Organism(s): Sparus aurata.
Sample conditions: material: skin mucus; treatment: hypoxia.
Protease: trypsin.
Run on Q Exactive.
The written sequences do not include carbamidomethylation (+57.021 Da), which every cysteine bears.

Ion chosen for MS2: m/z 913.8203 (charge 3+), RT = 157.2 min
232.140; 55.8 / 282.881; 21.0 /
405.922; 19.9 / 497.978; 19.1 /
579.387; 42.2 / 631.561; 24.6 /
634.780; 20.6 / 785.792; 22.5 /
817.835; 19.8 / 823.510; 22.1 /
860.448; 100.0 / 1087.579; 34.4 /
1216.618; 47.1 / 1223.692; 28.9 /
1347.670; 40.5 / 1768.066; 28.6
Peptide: APILLALMAGEAAGIMENISDDVIVGR
Certainty: probable
PTMs: none; Matched intensity: 63%; Bonds covered: 7 of 26; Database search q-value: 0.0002; Protein match: Lysine-specific histone demethylase (KDM1A, A0A671V9X6); Location: 701-727; Organism: Sparus aurata; Order taken from the database: A1-A6, L7-M8, A9-I15, N18-I19, S20-V25, G26-R27
Identified fragments:
232.140 y(2)
860.448 y(8)
1087.579 y(10)
1216.618 y(11)
1347.670 y(12)
579.387 b(6)
823.510 b(8)